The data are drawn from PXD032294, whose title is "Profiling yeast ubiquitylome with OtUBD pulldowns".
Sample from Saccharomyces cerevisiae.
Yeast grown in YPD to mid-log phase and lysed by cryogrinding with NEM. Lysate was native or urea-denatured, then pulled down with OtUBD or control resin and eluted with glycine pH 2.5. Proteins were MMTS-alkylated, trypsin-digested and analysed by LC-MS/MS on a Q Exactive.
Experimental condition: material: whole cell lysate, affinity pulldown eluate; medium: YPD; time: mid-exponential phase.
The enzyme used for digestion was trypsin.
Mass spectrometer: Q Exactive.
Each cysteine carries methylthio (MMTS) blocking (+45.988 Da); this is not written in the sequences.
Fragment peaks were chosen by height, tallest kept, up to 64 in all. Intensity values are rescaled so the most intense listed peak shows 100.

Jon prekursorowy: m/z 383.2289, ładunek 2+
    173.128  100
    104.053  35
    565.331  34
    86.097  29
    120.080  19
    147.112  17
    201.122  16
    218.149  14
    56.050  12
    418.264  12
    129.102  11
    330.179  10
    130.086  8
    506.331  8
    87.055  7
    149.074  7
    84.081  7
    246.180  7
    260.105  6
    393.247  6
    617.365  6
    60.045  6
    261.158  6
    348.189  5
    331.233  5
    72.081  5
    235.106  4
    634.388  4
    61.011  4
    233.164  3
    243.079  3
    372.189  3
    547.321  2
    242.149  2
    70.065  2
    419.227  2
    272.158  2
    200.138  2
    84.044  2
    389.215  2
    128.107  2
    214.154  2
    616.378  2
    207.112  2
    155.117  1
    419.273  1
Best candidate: SLFSLAK
How sure: 99%
PTMs: none
Molecular formula: C36H60N8O10
Monoisotopic mass: 764.4432 Da
Organism: Saccharomyces cerevisiae
Marked peaks:
a1: 60.05
immonium K-NH3: 84.08
immonium L/I: 86.10
immonium F: 120.08
y1-H2O: 129.10
y1-NH3: 130.09
y1: 147.11
a2: 173.13
y2-H2O: 200.14
b2: 201.12
int FS-CO: 207.11
y2: 218.15
int LF-CO: 233.16
int FS: 235.11
int LF: 261.16
int SLA: 272.16
b3-H2O: 330.18
y3: 331.23
b3: 348.19
y4: 418.26
int FSLA: 419.23
y5-H2O: 547.32
y5: 565.33